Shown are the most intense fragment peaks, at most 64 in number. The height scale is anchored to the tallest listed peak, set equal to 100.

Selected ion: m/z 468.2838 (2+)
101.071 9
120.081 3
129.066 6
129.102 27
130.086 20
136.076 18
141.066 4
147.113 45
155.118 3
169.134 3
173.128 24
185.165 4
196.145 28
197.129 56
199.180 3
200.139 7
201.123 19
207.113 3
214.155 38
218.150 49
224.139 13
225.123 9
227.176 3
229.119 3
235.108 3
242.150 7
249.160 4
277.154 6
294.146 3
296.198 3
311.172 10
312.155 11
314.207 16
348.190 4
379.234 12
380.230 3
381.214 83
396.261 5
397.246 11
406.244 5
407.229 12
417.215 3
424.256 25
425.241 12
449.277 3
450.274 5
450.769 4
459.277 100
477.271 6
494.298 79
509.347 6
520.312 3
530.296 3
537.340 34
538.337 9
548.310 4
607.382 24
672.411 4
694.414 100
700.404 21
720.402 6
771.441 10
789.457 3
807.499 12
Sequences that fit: {"QLSLIYAK": "99%"}
Precursor error: +4.6 ppm
Backbone bonds with an ion: 7 of 7
Protein match: Uncharacterized protein (Celly_3159, F0RE21)
Taxon: Cellulophaga lytica
Observed mass: 934.553 Da
Interpreted peaks:
147.113,y(1)
218.150,y(2)
381.214,y(3)
494.298,y(4)
607.382,y(5)
694.414,y(6)
807.499,y(7)
242.150,b(2)
789.457,b(7)
129.102,y(1)-18
130.086,y(1)-17
200.139,y(2)-18
201.123,y(2)-17
477.271,y(4)-17
224.139,b(2)-18
225.123,b(2)-17
311.172,b(3)-18
312.155,b(3)-17
424.256,b(4)-18
425.241,b(4)-17
537.340,b(5)-18
700.404,b(6)-18
771.441,b(7)-18
101.071,a(1)
214.155,a(2)
459.277,parent-18^2+
199.180,internal LI-28
207.113,internal YA-28
227.176,internal LI
235.108,internal YA
249.160,internal IY-28
277.154,internal IY
296.198,internal LSL-18
314.207,internal LSL
348.190,internal IYA
136.076,imm(Y)

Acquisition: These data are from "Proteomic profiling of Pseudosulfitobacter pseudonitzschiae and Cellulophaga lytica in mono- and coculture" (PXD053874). Species in the dataset: Cellulophaga lytica and Pseudosulfitobacter pseudonitzschiae. Recorded for this sample: material: cells from agar colonies; medium: RMAR agar (1.2% agar). Peptides were produced with trypsin as the protease. Spectra from Orbitrap Exploris 480, fragmentation method HCD.